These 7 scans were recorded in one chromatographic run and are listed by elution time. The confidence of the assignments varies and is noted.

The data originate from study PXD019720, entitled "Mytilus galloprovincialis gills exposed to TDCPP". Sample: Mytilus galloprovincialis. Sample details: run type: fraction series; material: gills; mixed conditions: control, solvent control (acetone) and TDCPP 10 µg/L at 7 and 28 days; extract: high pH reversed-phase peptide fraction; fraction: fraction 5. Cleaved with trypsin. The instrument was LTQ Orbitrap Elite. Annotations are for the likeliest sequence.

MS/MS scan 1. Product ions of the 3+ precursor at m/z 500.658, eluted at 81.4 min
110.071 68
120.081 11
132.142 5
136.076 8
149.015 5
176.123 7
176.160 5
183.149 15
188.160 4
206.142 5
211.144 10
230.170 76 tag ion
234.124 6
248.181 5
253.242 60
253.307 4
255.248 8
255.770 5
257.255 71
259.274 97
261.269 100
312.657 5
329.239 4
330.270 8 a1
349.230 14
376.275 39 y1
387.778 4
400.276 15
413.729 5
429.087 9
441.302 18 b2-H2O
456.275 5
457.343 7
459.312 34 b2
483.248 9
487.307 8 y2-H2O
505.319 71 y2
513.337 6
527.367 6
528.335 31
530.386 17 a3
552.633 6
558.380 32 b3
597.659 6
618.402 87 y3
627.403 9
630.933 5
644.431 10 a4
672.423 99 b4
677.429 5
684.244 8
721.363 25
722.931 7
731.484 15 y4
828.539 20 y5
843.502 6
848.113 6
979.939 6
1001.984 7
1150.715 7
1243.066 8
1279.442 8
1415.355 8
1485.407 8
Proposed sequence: K(+229.16)TVNPLIEK(+229.16)
P(correct): 95%
Other candidates: none in contention
Matched intensity: 41%
Backbone bonds with an ion: 7 of 8
Species: Mytilus galloprovincialis
Residues whose order the peaks leave open: K1-T2

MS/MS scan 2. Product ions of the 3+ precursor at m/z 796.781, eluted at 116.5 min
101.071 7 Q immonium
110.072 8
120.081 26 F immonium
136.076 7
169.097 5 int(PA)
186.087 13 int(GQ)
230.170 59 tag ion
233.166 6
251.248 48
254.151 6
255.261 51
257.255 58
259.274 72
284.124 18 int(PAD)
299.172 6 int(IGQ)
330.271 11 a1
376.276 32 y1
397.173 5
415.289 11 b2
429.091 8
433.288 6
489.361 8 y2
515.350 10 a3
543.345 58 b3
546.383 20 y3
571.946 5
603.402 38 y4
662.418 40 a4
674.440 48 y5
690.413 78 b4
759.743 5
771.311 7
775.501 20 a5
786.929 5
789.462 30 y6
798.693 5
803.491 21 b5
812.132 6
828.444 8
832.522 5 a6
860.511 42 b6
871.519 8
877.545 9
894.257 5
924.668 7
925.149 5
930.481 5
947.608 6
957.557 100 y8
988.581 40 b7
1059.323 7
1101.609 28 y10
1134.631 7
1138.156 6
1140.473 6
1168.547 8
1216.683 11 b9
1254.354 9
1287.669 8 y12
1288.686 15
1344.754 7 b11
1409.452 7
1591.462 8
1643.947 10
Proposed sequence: K(+229.16)GQFIGQIDAGSPADAGGLK(+229.16)
P(correct): 99%
Other candidates: none in contention
Matched intensity: 64%
Backbone bonds with an ion: 17 of 19
Species: Mytilus galloprovincialis
Residues whose order the peaks leave open: K1-G2, P13-A14

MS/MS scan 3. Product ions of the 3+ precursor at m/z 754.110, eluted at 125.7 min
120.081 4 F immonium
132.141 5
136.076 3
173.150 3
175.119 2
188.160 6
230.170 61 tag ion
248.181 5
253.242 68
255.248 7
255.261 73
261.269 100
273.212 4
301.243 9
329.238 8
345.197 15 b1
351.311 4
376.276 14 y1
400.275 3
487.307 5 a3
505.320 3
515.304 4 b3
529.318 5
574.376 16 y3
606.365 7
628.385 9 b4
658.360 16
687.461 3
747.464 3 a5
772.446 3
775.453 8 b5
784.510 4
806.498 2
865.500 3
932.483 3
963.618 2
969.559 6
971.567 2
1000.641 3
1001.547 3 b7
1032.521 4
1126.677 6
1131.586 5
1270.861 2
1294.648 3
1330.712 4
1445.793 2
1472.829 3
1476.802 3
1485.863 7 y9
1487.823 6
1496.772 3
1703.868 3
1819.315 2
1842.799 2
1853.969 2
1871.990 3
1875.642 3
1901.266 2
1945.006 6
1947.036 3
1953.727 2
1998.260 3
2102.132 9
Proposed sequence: (+229.16)-N(+0.98)GIIFPEQAEK(+229.16)PTK(+229.16)
P(correct): 85%
Other candidates: none in contention
Matched intensity: 25%
Backbone bonds with an ion: 7 of 13
Species: Mytilus galloprovincialis
Residues whose order the peaks leave open: G2-I3, P6-E7, Q8-K11, P12-T13

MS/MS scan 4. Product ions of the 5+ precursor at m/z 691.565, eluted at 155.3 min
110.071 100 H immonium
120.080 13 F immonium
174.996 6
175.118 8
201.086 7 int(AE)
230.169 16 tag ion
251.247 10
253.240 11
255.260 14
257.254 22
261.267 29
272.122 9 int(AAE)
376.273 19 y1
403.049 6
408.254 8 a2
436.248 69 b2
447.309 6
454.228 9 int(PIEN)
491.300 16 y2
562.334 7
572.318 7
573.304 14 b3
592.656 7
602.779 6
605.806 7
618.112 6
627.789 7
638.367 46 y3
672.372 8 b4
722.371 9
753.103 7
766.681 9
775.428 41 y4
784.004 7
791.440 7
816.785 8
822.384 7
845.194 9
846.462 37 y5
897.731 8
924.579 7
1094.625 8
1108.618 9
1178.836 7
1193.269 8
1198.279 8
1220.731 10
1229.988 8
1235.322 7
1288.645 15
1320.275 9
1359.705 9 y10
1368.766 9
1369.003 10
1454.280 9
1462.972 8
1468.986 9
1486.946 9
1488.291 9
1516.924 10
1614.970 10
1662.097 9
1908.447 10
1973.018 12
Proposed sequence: (+229.16)-S(-18.01)HHVAFSAELTHPIENIAAEEIAHFDK(+229.16)
P(correct): 40%
Other candidates: none in contention

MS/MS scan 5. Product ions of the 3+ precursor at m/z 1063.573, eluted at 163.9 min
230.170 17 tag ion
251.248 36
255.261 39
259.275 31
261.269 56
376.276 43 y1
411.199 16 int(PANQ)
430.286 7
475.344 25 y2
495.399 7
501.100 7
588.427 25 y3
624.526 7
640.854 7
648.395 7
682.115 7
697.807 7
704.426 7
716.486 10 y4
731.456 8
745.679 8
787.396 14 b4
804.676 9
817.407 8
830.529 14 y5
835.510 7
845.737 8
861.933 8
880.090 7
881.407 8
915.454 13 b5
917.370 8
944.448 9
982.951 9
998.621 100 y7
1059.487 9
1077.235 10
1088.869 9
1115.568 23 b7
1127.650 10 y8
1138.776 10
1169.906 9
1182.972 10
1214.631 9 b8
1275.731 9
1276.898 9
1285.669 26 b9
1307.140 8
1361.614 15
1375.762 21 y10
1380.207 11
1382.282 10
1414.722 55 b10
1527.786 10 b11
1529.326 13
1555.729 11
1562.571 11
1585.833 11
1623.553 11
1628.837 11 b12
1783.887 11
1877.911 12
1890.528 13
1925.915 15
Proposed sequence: (+229.16)-AYH(+57.02)EQLSVAEITNATFEPANQLVK(+229.16)
P(correct): 70%
Other candidates: none in contention

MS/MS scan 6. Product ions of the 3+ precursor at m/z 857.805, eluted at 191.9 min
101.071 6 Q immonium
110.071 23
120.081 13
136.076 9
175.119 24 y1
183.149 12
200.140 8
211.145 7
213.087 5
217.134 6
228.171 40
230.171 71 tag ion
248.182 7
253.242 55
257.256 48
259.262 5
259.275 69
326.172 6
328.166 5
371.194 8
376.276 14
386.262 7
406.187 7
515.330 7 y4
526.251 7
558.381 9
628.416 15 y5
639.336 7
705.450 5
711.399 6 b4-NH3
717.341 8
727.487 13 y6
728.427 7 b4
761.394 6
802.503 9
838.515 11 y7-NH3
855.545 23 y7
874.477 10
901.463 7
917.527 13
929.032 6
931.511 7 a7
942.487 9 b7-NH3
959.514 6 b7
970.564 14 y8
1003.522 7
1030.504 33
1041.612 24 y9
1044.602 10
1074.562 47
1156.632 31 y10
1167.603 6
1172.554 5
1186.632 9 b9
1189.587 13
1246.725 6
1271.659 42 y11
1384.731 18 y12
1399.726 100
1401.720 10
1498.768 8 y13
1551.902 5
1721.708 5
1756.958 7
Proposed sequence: (+229.16)-NRIDGSSLNLDDADQVLNLLR as its M+1 isotope
P(correct): 90%
Other candidates: none in contention
Matched intensity: 34%
Backbone bonds with an ion: 13 of 20
Residues whose order the peaks leave open: N1-D4, G5-S7, N18-L20

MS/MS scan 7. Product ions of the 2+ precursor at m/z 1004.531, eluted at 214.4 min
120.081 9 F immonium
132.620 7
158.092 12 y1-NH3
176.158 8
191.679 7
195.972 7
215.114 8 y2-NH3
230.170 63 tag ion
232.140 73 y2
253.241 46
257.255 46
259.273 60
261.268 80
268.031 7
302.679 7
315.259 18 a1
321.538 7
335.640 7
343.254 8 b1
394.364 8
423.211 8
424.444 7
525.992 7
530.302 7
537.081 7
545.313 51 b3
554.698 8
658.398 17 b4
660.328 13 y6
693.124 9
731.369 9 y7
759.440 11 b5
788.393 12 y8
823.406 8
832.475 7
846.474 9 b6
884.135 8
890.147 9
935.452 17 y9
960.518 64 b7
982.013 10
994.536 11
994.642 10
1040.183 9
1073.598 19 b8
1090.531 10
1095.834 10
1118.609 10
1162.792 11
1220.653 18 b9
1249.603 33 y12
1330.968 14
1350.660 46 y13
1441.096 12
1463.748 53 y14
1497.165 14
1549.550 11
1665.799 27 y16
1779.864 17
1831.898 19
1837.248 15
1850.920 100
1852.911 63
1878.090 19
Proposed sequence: (+229.16)-LSDLTSNLFGALAEN(+0.98)GR
P(correct): 98%
Other candidates: none in contention
Matched intensity: 44%
Backbone bonds with an ion: 11 of 16
Species: Mytilus galloprovincialis
Residues whose order the peaks leave open: S2-D3, L12-N15, G16-R17